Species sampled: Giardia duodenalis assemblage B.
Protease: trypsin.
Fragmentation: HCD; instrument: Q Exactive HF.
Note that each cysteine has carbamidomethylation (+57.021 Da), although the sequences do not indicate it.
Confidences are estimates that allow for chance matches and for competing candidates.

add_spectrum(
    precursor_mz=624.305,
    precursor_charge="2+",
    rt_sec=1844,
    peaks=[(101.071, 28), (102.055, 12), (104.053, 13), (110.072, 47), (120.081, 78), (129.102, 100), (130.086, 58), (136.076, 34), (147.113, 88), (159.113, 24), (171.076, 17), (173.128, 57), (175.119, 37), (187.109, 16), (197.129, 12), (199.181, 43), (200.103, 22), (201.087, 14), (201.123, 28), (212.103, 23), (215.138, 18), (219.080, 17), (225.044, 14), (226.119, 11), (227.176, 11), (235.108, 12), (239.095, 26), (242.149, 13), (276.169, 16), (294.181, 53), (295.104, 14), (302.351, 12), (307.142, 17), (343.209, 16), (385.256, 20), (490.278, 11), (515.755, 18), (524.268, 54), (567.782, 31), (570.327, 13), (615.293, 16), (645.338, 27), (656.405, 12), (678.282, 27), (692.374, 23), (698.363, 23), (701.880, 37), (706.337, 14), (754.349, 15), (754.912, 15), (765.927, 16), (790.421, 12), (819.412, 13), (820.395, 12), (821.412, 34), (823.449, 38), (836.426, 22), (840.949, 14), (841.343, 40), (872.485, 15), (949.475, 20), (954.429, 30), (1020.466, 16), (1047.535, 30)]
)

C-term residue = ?
Lysine, i.e. K.

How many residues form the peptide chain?
10 residues long.

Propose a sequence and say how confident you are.
  [+42.0106]-ASPNHEYLFK: 0.99

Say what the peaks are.
102.055 imm(E), 110.072 imm(H), 120.081 imm(F), 129.102 y1-18, 130.086 y1-17, 136.076 imm(Y), 147.113 y1, 201.087 b2, 276.169 y2-18, 294.181 y2, 515.755 y8-17^2, 524.268 y8^2, 567.782 y9^2, 570.327 y4, 615.293 precursor-18^2, 678.282 b6, 754.349 int PNHEYL, 819.412 y6-17, 836.426 y6, 841.343 b7, 954.429 b8, 1047.535 y8
Probably mixed in: VSLQETTFPAR, 2+, precursor 624.83. Ions: 175.119 y1, 187.109 b2, 343.209 y3, 490.278 y4, 692.374 y6, 821.412 y7, 949.475 y8